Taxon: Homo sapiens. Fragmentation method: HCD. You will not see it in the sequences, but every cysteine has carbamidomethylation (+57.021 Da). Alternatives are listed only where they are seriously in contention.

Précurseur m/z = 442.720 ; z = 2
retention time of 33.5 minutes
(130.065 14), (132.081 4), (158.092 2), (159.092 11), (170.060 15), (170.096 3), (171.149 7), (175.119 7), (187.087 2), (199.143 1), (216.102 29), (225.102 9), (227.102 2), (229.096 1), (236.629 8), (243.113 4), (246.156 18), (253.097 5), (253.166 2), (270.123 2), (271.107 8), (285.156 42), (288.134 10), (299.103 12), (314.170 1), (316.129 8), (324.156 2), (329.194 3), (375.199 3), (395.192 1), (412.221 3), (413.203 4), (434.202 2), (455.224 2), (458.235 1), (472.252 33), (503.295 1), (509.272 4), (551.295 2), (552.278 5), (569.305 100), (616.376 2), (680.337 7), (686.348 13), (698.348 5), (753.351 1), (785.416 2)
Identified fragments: y(1) (175.119), y(2) (246.156), y(3) (375.199), y(4) (472.252), y(4)(2+) (236.629), y(5) (569.305), y(5)(2+) (285.156), y(6) (698.348), b(2) (316.129), y(1)-NH3 (158.092), y(4)-NH3 (455.224), y(5)-H2O (551.295), y(5)-NH3 (552.278), y(6)-H2O (680.337), a(2) (288.134), precursor-NH3(2+) (434.202), int EP (227.102), int EPP (324.156), int PPEA (395.192), imm W (159.092)
Putative peptide: WEPPEAR
How sure: 0.90
Modified residues: none
Formula: C40H57N11O12
Share of listed intensity explained: 64%
Backbone bonds with an ion: 6 of 6
Species: Homo sapiens